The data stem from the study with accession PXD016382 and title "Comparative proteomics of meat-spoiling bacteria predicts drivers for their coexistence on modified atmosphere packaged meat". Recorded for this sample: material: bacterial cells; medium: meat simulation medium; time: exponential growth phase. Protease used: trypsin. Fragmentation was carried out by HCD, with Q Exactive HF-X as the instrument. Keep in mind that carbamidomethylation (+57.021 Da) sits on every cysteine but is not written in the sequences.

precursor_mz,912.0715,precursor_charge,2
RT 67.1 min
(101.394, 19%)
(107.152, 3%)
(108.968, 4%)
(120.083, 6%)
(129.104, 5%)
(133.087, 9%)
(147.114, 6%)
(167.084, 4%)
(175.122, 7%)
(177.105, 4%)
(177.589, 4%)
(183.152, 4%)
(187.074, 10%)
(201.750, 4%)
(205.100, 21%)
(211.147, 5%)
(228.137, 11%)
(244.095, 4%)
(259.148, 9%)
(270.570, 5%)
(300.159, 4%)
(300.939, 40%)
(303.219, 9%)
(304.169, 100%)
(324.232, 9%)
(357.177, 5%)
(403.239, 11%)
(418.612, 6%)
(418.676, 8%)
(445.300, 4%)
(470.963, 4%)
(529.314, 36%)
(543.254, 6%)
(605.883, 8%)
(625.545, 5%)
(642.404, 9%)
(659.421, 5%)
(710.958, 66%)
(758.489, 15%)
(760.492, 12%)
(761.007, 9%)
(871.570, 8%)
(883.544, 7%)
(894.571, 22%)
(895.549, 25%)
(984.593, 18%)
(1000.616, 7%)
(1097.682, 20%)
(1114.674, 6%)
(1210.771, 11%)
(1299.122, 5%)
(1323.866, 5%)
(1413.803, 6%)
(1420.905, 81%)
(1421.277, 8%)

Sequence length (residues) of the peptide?
It contains 16 residues.

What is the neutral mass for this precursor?
Neutral mass = 2 × (m/z − 1.00728) = 1822.128 Da.

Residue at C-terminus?
Arginine, written R.

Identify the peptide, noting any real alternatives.
GFVVPILLTQLLPEKR
Assignment confidence: firm

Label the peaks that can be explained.
- y1, 175.12
- y2, 303.22
- y4, 529.31
- y5, 642.40
- y7, 883.54
- y8, 984.59
- y9, 1097.68
- y10, 1210.77
- y10++, 605.88
- y11, 1323.87
- y12, 1420.91
- y12++, 710.96
- y13++, 760.49
- b2, 205.10
- b3, 304.17
- b4, 403.24
- a2, 177.11
- PI-CO internal, 183.15
- PI internal, 211.15
- PIL internal, 324.23
- immonium F, 120.08